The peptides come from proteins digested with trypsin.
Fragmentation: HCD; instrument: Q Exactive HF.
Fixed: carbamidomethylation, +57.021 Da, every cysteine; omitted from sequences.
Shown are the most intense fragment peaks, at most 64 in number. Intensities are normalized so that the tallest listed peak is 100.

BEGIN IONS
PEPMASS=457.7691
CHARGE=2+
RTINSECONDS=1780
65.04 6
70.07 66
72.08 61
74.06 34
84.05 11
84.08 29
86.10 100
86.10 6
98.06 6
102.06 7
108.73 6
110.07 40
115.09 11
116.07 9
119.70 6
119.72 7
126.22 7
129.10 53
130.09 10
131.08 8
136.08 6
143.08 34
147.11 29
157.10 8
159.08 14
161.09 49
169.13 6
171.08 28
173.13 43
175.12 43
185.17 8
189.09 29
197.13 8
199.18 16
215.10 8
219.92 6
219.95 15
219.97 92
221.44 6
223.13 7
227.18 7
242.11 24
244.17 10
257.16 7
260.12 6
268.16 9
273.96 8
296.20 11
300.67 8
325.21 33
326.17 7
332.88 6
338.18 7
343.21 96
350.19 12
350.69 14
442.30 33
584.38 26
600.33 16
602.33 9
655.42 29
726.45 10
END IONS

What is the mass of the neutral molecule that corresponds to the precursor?
First m/z − 1.00728, then × 2: 913.524 Da.

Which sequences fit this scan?
TSAAAAPVVK
Match confidence: very strong

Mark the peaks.
147.11: y1, 442.30: y4, 584.38: y6, 655.42: y7, 726.45: y8, 189.09: b2, 260.12: b3, 129.10: y1-18, 130.09: y1-17, 171.08: b2-18, 242.11: b3-18, 74.06: a1, 161.09: a2, 296.20: int. PVV, 70.07: immonium P, 72.08: immonium V, 84.08: immonium K-17